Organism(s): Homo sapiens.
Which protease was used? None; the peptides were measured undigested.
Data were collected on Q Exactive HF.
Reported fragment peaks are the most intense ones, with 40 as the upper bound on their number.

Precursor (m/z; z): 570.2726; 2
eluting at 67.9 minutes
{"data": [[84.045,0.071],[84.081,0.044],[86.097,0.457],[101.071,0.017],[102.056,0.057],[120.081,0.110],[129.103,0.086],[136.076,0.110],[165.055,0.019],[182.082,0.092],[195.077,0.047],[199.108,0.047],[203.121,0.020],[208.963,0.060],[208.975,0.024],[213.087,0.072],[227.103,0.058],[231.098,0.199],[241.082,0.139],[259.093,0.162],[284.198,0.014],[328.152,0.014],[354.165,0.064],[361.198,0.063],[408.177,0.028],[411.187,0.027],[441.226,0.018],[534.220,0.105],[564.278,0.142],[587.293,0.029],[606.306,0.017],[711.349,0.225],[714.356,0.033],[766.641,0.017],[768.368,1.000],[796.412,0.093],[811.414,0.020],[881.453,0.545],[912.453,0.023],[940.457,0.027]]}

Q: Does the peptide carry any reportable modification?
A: Nope.

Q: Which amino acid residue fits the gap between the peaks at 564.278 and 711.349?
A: It works out to 147.071, which fits phenylalanine (F) (residue mass 147.068).

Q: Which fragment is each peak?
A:
y1: 182.082
y3: 408.177
y4: 564.278
y5: 711.349
y6: 768.368
y7: 881.453
y7²⁺: 441.226
b2: 259.093
b2-H2O: 241.082
b3-H2O: 354.165
b4-H2O: 411.187
b6-H2O: 714.356
b7-H2O: 811.414
b8-H2O: 940.457
a1: 102.056
a2: 231.098
PE-CO internal: 199.108
PE internal: 227.103
GFR internal: 361.198
imm. E-H2O: 84.045
imm. L/I: 86.097
imm. F: 120.081
imm. Y: 136.076

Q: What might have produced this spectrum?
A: EELGFRPEY
Posterior probability: 99%